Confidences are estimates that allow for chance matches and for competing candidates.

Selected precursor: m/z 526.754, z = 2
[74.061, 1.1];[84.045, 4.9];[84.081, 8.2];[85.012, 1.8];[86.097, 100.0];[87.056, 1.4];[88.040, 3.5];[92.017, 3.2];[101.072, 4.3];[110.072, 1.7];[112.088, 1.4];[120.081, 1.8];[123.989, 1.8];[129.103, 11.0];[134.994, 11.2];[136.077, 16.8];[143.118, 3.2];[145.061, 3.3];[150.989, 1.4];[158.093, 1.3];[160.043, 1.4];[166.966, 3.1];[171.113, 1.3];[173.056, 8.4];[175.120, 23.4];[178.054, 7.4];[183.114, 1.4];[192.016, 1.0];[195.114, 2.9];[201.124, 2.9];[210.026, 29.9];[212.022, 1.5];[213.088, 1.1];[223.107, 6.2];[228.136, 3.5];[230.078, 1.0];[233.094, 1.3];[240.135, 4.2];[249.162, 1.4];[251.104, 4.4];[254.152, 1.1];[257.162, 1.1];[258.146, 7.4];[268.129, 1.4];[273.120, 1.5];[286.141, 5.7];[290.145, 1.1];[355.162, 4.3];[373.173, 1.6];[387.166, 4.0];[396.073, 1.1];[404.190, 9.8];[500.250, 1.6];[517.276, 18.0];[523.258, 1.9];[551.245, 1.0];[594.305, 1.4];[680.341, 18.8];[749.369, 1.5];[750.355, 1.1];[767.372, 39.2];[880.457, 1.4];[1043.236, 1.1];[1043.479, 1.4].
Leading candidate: DGLSYLNDR (99%)
Molecular formula: C44H69N13O17
Intensity explained: 72%
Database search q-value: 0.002
Measured neutral mass: 1051.493 Da
Peptide ends: one end was not made by the enzyme
Residues whose order the peaks leave open: D1-G2
Annotation:
[74.061, 1.1] [unknown];[84.045, 4.9] [unknown];[84.081, 8.2] [unknown];[85.012, 1.8] [unknown];[86.097, 100.0] [imm. L/I];[87.056, 1.4] [imm. N];[88.040, 3.5] [a1];[92.017, 3.2] [unknown];[101.072, 4.3] [unknown];[110.072, 1.7] [unknown];[112.088, 1.4] [imm. R-NH3];[120.081, 1.8] [unknown];[123.989, 1.8] [unknown];[129.103, 11.0] [unknown];[134.994, 11.2] [unknown];[136.077, 16.8] [imm. Y];[143.118, 3.2] [internal GL-CO];[145.061, 3.3] [a2];[150.989, 1.4] [unknown];[158.093, 1.3] [y1-NH3];[160.043, 1.4] [unknown];[166.966, 3.1] [unknown];[171.113, 1.3] [internal GL];[173.056, 8.4] [b2];[175.120, 23.4] [y1];[178.054, 7.4] [unknown];[183.114, 1.4] [internal LS-H2O];[192.016, 1.0] [unknown];[195.114, 2.9] [unknown];[201.124, 2.9] [internal LS];[210.026, 29.9] [unknown];[212.022, 1.5] [unknown];[213.088, 1.1] [unknown];[223.107, 6.2] [internal SY-CO];[228.136, 3.5] [internal LN];[230.078, 1.0] [internal ND];[233.094, 1.3] [internal SY-H2O];[240.135, 4.2] [unknown];[249.162, 1.4] [unknown];[251.104, 4.4] [internal SY];[254.152, 1.1] [unknown];[257.162, 1.1] [unknown];[258.146, 7.4] [a3];[268.129, 1.4] [b3-H2O];[273.120, 1.5] [y2-NH3];[286.141, 5.7] [b3];[290.145, 1.1] [y2];[355.162, 4.3] [b4-H2O];[373.173, 1.6] [b4];[387.166, 4.0] [y3-NH3];[396.073, 1.1] [unknown];[404.190, 9.8] [y3];[500.250, 1.6] [y4-NH3];[517.276, 18.0] [y4];[523.258, 1.9] [unknown];[551.245, 1.0] [unknown];[594.305, 1.4] [unknown];[680.341, 18.8] [y5];[749.369, 1.5] [unknown];[750.355, 1.1] [unknown];[767.372, 39.2] [y6];[880.457, 1.4] [y7];[1043.236, 1.1] [unknown];[1043.479, 1.4] [unknown].

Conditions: Digested with trypsin. Acquisition details: instrument Q Exactive HF, fragmentation HCD.